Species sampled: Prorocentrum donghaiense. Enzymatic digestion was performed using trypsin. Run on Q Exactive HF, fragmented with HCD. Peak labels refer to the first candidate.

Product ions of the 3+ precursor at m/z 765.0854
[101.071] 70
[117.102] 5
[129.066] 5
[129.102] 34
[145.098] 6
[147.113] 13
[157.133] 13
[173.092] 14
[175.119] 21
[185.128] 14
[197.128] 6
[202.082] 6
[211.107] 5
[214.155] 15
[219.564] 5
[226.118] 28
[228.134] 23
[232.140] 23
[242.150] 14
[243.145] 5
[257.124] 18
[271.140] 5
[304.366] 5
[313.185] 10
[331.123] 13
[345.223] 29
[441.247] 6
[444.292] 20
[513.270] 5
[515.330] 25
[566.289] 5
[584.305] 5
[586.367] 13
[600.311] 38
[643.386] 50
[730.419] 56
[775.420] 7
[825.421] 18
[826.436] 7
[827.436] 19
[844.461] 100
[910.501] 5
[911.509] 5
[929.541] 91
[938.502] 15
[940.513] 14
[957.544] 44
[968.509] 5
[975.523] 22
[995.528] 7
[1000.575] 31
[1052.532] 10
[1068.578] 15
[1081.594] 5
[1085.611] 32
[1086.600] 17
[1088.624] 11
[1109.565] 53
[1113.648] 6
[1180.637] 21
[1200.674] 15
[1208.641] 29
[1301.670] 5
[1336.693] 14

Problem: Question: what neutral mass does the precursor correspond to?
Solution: That works out to 2292.234 Da: (m/z − 1.00728) × 3.

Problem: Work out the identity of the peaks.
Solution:
* 175.12 = y1 +R
* 232.14 = y2 +G
* 345.22 = y3 +L
* 444.29 = y4 +V
* 515.33 = y5 +A
* 586.37 = y6 +A
* 643.39 = y7 +G
* 730.42 = y8 +S
* 844.46 = y9 +N
* 957.54 = y10 +L
* 1085.61 = y11 +Q
* 331.12 = b3 +SDQ
* 600.31 = b5 +LR
* 825.42 = b7 +PQ
* 938.50 = b8 +L
* 995.53 = b9 +G
* 1052.53 = b10 +G
* 1109.57 = b11 +G
* 1208.64 = b12 +V
* 1336.69 = b13 +Q
* 827.44 = y9-NH3
* 940.51 = y10-NH3
* 1068.58 = y11-NH3
* 1180.64 = a12
* 129.07 = internal GA
* 202.08 = internal NS
* 214.16 = internal QL-CO
* 226.12 = internal PQ
* 228.13 = internal VQ
* 242.15 = internal QL
* 271.14 = internal GGGV
* 101.07 = Imm-Q

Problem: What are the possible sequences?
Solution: SDQLRPQLGGGVQLNSGAAVLGR (99%)

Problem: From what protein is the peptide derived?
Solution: Ketosynthase family 3 (KS3) domain-containing protein (PCOR1329_LOCUS40933, A0ABN9TPW7, Prorocentrum cordatum), residues 853 to 875.